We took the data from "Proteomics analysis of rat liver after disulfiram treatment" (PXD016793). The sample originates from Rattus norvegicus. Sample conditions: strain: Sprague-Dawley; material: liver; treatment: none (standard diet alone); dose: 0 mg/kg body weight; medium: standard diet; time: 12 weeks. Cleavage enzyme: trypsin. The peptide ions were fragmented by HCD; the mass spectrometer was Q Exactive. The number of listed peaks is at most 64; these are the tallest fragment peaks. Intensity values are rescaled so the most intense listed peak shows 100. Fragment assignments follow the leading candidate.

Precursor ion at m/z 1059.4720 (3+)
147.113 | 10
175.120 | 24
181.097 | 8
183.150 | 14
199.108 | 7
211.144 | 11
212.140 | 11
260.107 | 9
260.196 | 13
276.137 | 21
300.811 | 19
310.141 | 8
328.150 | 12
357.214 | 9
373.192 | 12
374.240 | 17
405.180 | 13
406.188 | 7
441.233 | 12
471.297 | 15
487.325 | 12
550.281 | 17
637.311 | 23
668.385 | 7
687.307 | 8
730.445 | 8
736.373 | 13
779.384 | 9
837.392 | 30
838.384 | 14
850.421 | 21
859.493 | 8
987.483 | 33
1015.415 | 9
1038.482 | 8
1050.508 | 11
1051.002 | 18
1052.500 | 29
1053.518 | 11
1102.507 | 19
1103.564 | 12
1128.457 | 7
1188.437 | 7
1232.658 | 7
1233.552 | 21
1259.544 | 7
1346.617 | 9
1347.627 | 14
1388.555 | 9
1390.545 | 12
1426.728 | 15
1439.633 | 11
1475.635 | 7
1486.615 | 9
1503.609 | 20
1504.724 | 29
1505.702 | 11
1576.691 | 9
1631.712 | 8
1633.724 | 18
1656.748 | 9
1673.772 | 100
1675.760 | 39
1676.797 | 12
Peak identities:
  175.120 y(1)
  550.281 y(4)
  637.311 y(5)
  736.373 y(6)
  850.421 y(7)
  987.483 y(8)
  1102.507 y(9)
  1233.552 y(10)
  1346.617 y(11)
  1673.772 y(14)
  837.392 y(14)^2
  276.137 b(2)
  405.180 b(3)
  1188.437 b(9)
  1390.545 b(11)
  1503.609 b(12)
  1656.748 y(14)-NH3
  212.140 b(2)-CH4SO
  1439.633 b(12)-CH4SO
  1486.615 b(12)-NH3
  1475.635 a(12)
  181.097 PT-H2O internal
  183.150 IP-CO internal
  199.108 PT internal
  211.144 IP internal
  310.141 PTE-H2O internal
  328.150 PTE internal
  441.233 IPTE internal
  1347.627 y(11) M+1
Assignment: M[+15.9949]KENC[+57.0215]MTNYTTIPTEIMDHNVSPFMR - 0.95
Modified residues: oxidation on M1 and carbamidomethylation on C5
Elemental formula: C133H210N36O44S5
Theoretical neutral mass: 3175.3905 Da
Mass error: +1.1 ppm
Intensity explained: 54%
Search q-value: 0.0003
From protein: Sulfotransferase 1A1 (Sult1a1, P17988)
Precursor neutral mass: 3175.394 Da
Order not fixed by the main ion series: M1-K2, N4-Y9, P13-E15, P23-M25